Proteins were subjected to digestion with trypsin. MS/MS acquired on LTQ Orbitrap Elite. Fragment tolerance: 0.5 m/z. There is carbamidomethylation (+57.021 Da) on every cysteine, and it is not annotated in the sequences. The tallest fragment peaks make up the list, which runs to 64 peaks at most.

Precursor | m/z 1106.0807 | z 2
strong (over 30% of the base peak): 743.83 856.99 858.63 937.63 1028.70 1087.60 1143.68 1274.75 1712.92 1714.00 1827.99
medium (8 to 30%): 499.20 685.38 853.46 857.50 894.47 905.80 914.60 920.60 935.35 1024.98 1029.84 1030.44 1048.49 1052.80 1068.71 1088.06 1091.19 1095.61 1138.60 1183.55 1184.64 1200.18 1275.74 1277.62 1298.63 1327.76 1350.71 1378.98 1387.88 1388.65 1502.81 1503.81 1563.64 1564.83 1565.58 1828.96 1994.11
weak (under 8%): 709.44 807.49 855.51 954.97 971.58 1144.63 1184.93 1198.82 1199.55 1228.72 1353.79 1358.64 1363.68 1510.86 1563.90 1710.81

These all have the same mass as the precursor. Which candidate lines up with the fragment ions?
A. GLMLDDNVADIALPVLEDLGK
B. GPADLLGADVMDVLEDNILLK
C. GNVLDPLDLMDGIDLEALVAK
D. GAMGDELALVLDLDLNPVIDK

GNVLDPLDLMDGIDLEALVAK, option C. Counting the matched b and y ions gives 3 for A, 1 for B, 20 for C and 4 for D.

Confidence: confident, 99%
Identified fragments: 499.20 [b5], 709.44 [b7], 807.49 [b8-NH3], 856.99 [y16^2], 858.63 [y8], 905.80 [y17-H2O^2], 914.60 [y17^2], 920.60 [b9-NH3], 937.63 [b9], 971.58 [y9], 1028.70 [y10], 1029.84 [y10 isotope], 1068.71 [b10], 1143.68 [y11], 1144.63 [y11 isotope], 1183.55 [b11], 1274.75 [y12], 1275.74 [y12 isotope], 1353.79 [b13], 1387.88 [y13], 1502.81 [y14], 1503.81 [y14 isotope], 1563.90 [b15-H2O], 1564.83 [b15-NH3], 1710.81 [b16], 1712.92 [y16], 1714.00 [y16 isotope], 1827.99 [y17], 1828.96 [y17 isotope], 1994.11 [b19]